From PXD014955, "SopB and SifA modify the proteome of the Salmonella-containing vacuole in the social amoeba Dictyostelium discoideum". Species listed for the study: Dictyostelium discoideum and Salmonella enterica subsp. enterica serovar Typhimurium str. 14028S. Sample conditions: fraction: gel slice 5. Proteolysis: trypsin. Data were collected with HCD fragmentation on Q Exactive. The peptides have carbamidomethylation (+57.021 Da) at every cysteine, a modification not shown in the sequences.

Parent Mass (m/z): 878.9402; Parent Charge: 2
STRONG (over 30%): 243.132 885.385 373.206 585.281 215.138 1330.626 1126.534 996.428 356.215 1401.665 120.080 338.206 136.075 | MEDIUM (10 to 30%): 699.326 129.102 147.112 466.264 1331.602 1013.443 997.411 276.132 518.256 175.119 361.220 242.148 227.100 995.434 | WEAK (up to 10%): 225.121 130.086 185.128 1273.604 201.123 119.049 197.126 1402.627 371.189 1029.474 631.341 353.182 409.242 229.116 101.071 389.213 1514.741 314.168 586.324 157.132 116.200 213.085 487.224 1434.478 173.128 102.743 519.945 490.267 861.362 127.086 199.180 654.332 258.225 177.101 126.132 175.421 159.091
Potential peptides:
1) ELLAGFLQGENPDPEK - 99%
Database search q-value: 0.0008; Source protein: Uncharacterized protein (DDB_G0278327, Q54YA9); Protein positions: 387-402
Ion assignments:
y1 147.112
y3 373.206
y5 585.281
y6 699.326
y8 885.385
y9 1013.443
y10 1126.534
y11 1273.604
y12 1330.626
y13 1401.665
y14 1514.741
b2 243.132
b3 356.215
b6 631.341
y1-H2O 129.102
y1-NH3 130.086
y9-H2O 995.434
y9-NH3 996.428
b2-H2O 225.121
b3-H2O 338.206
b4-H2O 409.242
b5-H2O 466.264
a2 215.138
internal-LA-CO 157.132
internal-LA 185.128
internal-PD 213.085
internal-PE 227.100
internal-LQ 242.148
internal-AGF 276.132
internal-FLQ 389.213
Imm-Q 101.071
Imm-F 120.080